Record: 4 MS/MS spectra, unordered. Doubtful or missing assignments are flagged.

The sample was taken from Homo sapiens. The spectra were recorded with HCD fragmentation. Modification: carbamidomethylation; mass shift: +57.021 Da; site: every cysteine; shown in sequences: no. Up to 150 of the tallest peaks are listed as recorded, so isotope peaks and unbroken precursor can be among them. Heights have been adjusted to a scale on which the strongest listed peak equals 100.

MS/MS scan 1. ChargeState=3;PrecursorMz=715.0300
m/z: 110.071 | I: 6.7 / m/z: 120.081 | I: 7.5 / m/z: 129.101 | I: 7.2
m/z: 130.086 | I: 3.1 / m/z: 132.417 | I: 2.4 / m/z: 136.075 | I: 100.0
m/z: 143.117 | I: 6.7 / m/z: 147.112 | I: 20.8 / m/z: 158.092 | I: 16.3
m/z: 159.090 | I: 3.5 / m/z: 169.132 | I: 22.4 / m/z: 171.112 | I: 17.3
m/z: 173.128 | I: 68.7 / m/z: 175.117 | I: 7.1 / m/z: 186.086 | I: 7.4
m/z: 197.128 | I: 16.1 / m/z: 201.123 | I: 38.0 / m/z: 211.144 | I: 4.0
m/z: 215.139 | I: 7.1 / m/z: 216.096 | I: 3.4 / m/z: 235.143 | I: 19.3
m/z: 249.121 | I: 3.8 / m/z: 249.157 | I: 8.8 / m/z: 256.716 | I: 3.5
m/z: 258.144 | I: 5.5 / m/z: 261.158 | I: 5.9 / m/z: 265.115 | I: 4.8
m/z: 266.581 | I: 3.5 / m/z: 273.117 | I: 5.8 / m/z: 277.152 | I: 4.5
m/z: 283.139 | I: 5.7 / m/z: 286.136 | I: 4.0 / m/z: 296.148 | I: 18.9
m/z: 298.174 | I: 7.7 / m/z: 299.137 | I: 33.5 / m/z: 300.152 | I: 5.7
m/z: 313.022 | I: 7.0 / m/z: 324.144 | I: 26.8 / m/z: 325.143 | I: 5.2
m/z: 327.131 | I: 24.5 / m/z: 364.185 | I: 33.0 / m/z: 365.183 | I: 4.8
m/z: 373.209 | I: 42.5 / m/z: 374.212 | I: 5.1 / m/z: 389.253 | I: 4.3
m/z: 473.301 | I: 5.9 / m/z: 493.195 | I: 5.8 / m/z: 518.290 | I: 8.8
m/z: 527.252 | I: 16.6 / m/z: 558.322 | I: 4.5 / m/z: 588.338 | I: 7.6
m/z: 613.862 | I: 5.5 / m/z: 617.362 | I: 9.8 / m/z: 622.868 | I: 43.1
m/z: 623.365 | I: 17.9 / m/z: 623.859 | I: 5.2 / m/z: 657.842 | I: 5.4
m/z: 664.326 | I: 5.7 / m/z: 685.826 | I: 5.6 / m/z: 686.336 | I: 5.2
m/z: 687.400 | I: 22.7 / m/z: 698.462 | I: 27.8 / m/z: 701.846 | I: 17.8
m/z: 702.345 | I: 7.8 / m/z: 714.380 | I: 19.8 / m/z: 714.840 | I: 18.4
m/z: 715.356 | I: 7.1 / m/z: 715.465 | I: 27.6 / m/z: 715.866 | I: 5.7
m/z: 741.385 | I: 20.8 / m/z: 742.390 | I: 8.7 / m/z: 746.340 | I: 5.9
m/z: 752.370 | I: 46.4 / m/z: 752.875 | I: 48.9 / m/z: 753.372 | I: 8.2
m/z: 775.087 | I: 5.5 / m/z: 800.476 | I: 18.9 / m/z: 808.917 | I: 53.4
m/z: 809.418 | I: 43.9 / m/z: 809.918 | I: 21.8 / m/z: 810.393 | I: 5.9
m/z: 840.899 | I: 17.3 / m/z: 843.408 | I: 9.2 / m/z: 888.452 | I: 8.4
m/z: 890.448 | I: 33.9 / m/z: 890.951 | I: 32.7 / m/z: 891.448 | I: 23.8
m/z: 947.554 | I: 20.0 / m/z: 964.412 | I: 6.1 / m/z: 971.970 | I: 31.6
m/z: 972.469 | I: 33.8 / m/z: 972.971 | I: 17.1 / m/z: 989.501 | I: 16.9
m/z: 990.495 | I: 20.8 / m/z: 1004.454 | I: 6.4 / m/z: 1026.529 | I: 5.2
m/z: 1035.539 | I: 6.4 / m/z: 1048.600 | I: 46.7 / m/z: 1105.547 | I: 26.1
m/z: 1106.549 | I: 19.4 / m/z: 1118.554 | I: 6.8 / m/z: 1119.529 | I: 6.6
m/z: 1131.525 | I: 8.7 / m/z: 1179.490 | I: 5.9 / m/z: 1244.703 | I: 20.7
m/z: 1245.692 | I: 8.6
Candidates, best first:
#1 SLYYITGNLETFPRDPEK - 99%
Matched peaks:
120.081: imm(F)
129.101: y1-H2O
130.086: y1-NH3
136.075: imm(Y)
147.112: y1
173.128: a2
197.128: internal-IT-H2O
201.123: b2
215.139: internal-IT
249.121: internal-TF
249.157: internal-LY-CO
258.144: y2-H2O
273.117: internal-TGN
277.152: internal-LY
299.137: internal-YY-CO
327.131: internal-YY
364.185: b3
373.209: y3
374.212: y3 iso1
527.252: b4
664.326: y11-H2O^2
701.846: y12^2
702.345: y12^2 iso1
741.385: b6
742.390: b6 iso1
752.370: y13^2
752.875: y13^2 iso1
753.372: y13^2 iso2
808.917: y14^2
809.418: y14^2 iso1
809.918: y14^2 iso2
888.452: y7
890.448: y15^2
890.951: y15^2 iso1
891.448: y15^2 iso2
971.970: y16^2
972.469: y16^2 iso1
972.971: y16^2 iso2
989.501: y8
1118.554: y9

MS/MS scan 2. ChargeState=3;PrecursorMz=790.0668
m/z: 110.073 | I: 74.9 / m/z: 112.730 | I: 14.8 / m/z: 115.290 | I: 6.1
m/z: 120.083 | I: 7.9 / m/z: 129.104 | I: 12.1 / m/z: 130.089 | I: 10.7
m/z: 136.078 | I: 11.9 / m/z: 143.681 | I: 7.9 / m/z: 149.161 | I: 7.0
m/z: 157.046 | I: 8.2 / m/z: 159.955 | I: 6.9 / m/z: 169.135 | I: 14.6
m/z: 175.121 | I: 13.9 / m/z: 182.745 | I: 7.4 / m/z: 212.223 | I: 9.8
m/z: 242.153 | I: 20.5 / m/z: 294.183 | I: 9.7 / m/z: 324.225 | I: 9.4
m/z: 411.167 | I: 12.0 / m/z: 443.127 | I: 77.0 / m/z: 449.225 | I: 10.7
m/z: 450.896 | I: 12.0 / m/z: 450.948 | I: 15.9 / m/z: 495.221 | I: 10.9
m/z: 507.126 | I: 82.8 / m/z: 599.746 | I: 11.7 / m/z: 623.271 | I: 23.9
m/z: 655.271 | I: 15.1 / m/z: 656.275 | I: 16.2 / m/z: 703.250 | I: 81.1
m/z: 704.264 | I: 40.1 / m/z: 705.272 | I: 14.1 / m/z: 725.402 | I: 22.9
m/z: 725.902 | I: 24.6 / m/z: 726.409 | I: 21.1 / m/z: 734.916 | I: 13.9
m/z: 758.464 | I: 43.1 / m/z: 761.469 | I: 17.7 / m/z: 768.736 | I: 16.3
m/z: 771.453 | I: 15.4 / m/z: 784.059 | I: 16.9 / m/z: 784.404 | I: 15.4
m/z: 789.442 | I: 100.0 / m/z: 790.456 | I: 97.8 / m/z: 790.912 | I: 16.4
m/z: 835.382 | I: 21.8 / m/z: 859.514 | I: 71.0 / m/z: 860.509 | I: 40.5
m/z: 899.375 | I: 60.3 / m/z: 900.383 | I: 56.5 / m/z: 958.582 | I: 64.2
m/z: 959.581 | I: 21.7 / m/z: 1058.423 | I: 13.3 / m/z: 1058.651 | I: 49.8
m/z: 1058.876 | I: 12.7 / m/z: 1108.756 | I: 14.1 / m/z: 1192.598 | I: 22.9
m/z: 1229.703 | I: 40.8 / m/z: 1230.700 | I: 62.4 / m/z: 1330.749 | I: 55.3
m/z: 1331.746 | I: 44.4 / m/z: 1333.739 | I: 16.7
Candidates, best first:
#1 MM[+15.9949]DDPVPVHTGDVVTGSVVLQR - 60%
#2 M[+15.9949]MDDPVPVHTGDVVTGSVVLQR - 30%
Matched peaks under the best match:
110.073: imm(H)
175.121: y1
294.183: internal-PVP
411.167: internal-HTGD
656.275: b12^2
725.402: y14-H2O^2
725.902: y14-NH3^2
726.409: y14-NH3^2 iso1
758.464: y7
768.736: precursor-CH4SO^3
784.404: precursor-NH3^3
859.514: y8
958.582: y9
959.581: y9 iso1
1229.703: y12
1330.749: y13
1331.746: y13 iso1

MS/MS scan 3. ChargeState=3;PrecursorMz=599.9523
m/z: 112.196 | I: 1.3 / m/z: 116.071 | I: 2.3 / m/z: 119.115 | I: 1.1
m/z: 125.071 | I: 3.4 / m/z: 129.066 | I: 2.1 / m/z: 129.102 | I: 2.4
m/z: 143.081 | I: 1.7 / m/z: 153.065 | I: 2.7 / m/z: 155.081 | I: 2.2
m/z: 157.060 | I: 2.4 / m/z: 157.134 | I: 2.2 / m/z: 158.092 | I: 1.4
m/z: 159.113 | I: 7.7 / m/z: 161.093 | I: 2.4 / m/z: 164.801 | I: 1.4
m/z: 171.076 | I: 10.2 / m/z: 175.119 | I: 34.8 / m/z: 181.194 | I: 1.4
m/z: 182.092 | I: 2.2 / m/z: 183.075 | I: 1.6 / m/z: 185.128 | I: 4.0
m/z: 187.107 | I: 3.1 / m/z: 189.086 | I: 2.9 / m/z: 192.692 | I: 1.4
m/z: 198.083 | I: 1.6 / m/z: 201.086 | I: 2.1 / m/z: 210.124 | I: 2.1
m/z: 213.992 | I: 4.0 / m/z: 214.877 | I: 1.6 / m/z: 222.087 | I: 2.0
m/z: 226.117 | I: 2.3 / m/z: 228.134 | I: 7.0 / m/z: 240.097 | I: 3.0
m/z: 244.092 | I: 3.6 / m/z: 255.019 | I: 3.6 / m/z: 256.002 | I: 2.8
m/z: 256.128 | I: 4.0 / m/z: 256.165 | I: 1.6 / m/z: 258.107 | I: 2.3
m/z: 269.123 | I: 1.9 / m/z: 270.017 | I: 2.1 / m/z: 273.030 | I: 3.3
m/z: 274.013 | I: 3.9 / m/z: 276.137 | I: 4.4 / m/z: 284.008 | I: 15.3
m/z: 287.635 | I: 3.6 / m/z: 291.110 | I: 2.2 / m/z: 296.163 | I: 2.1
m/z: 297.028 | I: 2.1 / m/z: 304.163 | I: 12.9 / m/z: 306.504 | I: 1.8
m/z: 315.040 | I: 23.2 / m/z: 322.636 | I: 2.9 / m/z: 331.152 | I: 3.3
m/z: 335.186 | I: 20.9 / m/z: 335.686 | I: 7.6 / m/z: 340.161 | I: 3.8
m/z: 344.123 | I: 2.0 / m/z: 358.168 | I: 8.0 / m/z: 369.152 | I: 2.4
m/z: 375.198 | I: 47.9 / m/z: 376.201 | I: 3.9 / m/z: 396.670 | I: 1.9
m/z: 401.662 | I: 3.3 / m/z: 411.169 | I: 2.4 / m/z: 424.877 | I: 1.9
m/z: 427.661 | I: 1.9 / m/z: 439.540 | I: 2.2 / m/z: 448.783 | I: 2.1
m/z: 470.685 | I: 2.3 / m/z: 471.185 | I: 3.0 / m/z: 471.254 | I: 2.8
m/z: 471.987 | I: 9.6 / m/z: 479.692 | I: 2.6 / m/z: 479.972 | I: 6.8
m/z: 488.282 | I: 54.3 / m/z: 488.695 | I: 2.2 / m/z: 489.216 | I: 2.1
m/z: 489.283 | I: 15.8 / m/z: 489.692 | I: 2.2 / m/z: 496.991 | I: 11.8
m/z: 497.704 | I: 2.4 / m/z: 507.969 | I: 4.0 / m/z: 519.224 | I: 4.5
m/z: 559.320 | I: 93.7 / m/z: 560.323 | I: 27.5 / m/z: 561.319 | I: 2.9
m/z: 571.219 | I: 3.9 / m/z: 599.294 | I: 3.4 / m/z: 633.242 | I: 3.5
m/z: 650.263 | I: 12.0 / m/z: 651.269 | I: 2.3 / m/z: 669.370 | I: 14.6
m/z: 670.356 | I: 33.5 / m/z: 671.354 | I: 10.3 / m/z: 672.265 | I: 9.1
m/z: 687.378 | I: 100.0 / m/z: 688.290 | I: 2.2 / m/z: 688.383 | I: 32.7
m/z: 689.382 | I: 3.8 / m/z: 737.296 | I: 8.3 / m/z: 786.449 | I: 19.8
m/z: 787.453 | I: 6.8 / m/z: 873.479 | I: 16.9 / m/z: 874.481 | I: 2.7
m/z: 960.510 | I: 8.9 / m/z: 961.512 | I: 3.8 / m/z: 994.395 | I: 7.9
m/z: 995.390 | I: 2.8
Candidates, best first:
#1 M[+15.9949]KDQMSTSSVQALAER - 98%
Matched peaks:
157.134: internal-AL-CO
158.092: y1-NH3
159.113: internal-SV-CO
161.093: internal-ST-CO
171.076: internal-ST-H2O
175.119: y1
183.075: internal-AE-H2O
185.128: internal-AL
187.107: internal-SV
189.086: internal-ST
201.086: internal-AE
228.134: internal-VQ
244.092: internal-DQ
256.165: internal-ALA
276.137: b2
304.163: y2
335.186: y6-H2O^2
335.686: y6-H2O^2 iso1
358.168: y3-NH3
369.152: b6^2
375.198: y3
376.201: y3 iso1
471.254: y4-NH3
488.282: y4
489.283: y4 iso1
497.704: b9-H2O^2
519.224: b4
559.320: y5
560.323: y5 iso1
633.242: b5-NH3
650.263: b5
651.269: b5 iso1
669.370: y6-H2O
670.356: y6-NH3
671.354: y6-NH3 iso1
687.378: y6
688.383: y6 iso1
689.382: y6 iso2
737.296: b6
786.449: y7
787.453: y7 iso1
873.479: y8
874.481: y8 iso1
960.510: y9
961.512: y9 iso1
994.395: b9-H2O
995.390: b9-H2O iso1

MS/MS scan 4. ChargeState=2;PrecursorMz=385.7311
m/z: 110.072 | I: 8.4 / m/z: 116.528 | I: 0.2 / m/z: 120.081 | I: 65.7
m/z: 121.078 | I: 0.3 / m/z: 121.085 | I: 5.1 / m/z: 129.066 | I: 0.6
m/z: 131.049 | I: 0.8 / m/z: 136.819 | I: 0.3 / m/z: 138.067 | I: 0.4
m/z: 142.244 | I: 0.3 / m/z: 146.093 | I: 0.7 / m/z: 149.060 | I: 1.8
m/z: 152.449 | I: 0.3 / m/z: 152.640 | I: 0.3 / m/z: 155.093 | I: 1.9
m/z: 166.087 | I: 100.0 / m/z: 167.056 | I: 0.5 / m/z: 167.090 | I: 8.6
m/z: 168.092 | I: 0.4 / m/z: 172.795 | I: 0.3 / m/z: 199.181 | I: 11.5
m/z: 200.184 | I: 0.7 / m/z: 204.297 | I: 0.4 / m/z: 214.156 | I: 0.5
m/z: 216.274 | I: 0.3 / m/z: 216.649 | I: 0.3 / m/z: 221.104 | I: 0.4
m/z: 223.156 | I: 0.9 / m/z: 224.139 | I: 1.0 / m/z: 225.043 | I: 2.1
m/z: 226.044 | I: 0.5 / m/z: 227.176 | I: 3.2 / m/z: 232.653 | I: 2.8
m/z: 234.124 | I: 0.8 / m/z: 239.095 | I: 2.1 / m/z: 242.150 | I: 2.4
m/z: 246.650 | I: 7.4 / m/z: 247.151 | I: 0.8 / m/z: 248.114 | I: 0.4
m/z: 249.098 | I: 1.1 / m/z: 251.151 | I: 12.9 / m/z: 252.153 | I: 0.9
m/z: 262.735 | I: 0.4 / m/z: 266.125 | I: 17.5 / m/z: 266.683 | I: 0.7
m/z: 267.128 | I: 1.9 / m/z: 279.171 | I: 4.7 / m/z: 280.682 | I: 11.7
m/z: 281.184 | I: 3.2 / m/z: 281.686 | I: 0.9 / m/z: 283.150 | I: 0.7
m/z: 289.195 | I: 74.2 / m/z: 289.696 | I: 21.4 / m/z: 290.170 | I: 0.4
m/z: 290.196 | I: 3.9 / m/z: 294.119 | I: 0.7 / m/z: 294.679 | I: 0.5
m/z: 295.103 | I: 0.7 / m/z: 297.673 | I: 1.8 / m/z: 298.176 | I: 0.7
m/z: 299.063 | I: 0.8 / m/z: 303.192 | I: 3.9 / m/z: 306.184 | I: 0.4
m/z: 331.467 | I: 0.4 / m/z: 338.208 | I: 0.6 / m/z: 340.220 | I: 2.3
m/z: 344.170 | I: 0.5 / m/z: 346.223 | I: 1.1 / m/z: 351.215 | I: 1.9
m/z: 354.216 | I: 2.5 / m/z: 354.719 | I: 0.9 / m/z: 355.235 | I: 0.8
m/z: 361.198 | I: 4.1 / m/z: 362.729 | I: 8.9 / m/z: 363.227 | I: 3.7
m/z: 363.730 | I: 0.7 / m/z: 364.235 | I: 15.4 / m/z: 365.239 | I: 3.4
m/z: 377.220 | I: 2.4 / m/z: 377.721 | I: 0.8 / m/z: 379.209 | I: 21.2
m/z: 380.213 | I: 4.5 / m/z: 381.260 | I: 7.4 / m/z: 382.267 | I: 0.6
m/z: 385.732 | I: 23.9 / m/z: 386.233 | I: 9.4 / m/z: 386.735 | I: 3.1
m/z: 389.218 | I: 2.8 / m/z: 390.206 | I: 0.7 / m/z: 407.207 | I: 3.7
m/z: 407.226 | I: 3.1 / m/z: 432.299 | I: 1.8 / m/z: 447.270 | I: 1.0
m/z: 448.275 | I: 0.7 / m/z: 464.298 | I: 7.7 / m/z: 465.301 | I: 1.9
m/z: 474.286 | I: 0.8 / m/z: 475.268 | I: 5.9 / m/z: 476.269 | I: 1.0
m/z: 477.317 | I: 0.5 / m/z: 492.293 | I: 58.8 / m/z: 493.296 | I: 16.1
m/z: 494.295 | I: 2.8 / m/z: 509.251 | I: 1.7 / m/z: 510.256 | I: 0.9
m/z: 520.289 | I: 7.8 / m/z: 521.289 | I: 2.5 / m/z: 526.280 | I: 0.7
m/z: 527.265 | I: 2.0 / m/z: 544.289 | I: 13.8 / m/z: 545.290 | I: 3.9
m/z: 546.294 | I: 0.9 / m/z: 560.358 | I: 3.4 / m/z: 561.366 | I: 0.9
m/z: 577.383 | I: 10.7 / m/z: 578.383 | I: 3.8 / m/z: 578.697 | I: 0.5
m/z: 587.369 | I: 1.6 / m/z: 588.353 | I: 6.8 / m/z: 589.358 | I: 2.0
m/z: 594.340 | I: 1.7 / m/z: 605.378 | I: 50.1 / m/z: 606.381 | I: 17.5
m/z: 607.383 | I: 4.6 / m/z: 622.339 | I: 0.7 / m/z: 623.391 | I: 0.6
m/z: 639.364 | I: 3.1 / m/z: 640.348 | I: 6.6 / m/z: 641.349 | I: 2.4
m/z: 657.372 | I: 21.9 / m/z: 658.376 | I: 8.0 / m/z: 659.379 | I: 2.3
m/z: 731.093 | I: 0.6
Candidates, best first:
#1 ILHQLF - 95%
Matched peaks:
110.072: imm(H)
120.081: imm(F)
121.085: imm(F) iso1
166.087: y1
167.090: y1 iso1
168.092: y1 iso2
199.181: a2
200.184: a2 iso1
214.156: internal-QL-CO
223.156: internal-LH-CO
227.176: b2
242.150: internal-QL
246.650: b4^2
247.151: b4^2 iso1
251.151: internal-LH
252.153: internal-LH iso1
266.125: internal-HQ
267.128: internal-HQ iso1
279.171: y2
294.679: b5-NH3^2
303.192: b5^2
346.223: b3-H2O
364.235: b3
365.239: b3 iso1
377.220: precursor-NH3^2
377.721: precursor-NH3^2 iso1
379.209: internal-LHQ
380.213: internal-LHQ iso1
385.732: precursor^2
386.233: precursor^2 iso1
386.735: precursor^2 iso2
389.218: y3-H2O
390.206: y3-NH3
407.226: y3
464.298: a4
465.301: a4 iso1
474.286: b4-H2O
475.268: b4-NH3
476.269: b4-NH3 iso1
492.293: b4
493.296: b4 iso1
494.295: b4 iso2
526.280: y4-H2O
527.265: y4-NH3
544.289: y4
545.290: y4 iso1
546.294: y4 iso2
577.383: a5
578.383: a5 iso1
587.369: b5-H2O
588.353: b5-NH3
589.358: b5-NH3 iso1
605.378: b5
606.381: b5 iso1
607.383: b5 iso2
640.348: y5-NH3
641.349: y5-NH3 iso1
657.372: y5
658.376: y5 iso1
659.379: y5 iso2